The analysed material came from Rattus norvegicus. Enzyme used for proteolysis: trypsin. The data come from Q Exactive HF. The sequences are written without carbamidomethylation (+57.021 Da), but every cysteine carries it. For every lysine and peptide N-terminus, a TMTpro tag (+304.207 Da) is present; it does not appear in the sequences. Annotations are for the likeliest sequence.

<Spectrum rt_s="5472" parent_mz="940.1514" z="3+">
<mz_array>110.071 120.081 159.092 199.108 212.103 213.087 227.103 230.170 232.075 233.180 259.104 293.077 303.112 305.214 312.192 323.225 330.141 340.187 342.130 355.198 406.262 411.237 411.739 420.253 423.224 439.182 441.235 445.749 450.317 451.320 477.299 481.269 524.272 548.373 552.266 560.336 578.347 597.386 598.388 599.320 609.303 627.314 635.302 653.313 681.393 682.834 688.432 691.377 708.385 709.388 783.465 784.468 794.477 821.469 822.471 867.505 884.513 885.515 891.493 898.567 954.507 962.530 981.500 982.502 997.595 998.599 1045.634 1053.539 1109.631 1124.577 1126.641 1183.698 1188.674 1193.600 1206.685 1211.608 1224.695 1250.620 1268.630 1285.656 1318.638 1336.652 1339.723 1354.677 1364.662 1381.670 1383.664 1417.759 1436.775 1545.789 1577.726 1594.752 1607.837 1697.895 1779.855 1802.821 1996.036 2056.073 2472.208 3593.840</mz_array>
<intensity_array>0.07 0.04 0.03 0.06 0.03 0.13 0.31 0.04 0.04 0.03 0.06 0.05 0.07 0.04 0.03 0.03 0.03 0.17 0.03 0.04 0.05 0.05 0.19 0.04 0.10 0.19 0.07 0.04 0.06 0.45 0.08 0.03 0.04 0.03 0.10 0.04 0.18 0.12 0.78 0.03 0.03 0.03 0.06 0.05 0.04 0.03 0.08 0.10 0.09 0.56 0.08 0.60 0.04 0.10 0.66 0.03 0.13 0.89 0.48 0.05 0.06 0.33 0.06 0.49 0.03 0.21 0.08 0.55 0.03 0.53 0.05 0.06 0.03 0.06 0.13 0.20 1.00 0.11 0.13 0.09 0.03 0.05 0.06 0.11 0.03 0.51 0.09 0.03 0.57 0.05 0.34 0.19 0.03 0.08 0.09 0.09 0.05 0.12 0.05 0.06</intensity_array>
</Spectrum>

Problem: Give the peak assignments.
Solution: y(1) (451.320); y(2) (598.388); y(3) (784.468); y(4) (885.515); y(5) (998.599); y(7) (1224.695); y(8) (1339.723); y(9) (1436.775); y(11) (1607.837); b(1) (406.262); b(2) (477.299); b(3) (578.347); b(4) (709.388); b(5) (822.471); b(6) (982.502); b(7) (1053.539); b(8) (1124.577); b(9) (1211.608); b(10) (1268.630); b(13) (1594.752); y(4)-18 (867.505); y(6)-18 (1109.631); y(7)-18 (1206.685); b(3)-18 (560.336); b(4)-18 (691.377); b(9)-18 (1193.600); b(10)-18 (1250.620); b(11)-18 (1364.662); b(13)-17 (1577.726); a(4) (681.393); a(5) (794.477); a(6) (954.507); PE-28 internal (199.108); NP internal (212.103); PD internal (213.087); PE internal (227.103); CA internal (232.075); SGN internal (259.104); CAA internal (303.112); ASGN internal (330.141); PEI internal (340.187); DPE internal (342.130); PDPE internal (439.182); PEIT internal (441.235); PDPEI internal (552.266); PEITW internal (627.314); PDPEIT internal (653.313); immonium F (120.081); immonium W (159.092); tag ion (305.214)

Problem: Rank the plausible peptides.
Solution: TATMLCAASGNPDPEITWFK
Match probability: 0.99
Lower-ranked matches: none